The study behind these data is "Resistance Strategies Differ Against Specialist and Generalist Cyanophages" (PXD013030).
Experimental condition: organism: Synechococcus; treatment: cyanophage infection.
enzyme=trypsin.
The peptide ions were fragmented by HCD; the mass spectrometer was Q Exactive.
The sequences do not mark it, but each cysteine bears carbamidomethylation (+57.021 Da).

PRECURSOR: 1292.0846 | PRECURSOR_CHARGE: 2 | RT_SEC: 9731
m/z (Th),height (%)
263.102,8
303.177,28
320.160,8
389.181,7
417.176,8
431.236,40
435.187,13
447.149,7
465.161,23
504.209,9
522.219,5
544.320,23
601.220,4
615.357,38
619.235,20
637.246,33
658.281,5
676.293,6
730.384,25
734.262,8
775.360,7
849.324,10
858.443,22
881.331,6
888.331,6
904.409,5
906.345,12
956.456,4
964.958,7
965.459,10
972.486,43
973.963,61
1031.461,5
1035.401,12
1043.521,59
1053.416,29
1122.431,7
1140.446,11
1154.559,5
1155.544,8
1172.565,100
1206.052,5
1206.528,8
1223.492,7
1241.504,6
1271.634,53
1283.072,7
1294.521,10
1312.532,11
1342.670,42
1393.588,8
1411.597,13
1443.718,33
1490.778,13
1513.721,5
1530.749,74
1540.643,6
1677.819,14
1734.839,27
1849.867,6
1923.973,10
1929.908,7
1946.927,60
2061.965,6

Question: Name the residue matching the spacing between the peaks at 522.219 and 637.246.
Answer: For a gap of 115.027, the match is aspartate (D), with residue mass 115.027.

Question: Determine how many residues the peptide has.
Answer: Length: 24 residues.

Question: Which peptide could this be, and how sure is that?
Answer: TAFDSDPDGFSTAVEANQDALQQR 0.99

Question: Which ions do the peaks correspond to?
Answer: 303.177 y2, 431.236 y3, 544.320 y4, 615.357 y5, 730.384 y6, 858.443 y7, 972.486 y8, 1043.521 y9, 1172.565 y10, 1271.634 y11, 1342.670 y12, 1443.718 y13, 1530.749 y14, 1677.819 y15, 1734.839 y16, 1849.867 y17, 1946.927 y18, 973.963 y18²⁺, 320.160 b3, 435.187 b4, 522.219 b5, 637.246 b6, 849.324 b8, 906.345 b9, 1053.416 b10, 1140.446 b11, 1241.504 b12, 1312.532 b13, 1411.597 b14, 1540.643 b15, 1154.559 y10-H2O, 1155.544 y10-NH3, 1513.721 y14-NH3, 1929.908 y18-NH3, 964.958 y18-H2O²⁺, 417.176 b4-H2O, 504.209 b5-H2O, 619.235 b6-H2O, 888.331 b9-H2O, 1035.401 b10-H2O, 1122.431 b11-H2O, 1223.492 b12-H2O, 1294.521 b13-H2O, 1393.588 b14-H2O, 1283.072 p-H2O²⁺, 263.102 int(FD), 465.161 int(FDSD), 965.459 y18-H2O²⁺ isotope

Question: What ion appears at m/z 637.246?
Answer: The peak at m/z 637.246 is b6: the first 6 residues (TAFDSD), charge 1+.

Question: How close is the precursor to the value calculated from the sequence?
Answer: Since the calculated m/z is 1292.0833, the error works out to +1.0 ppm.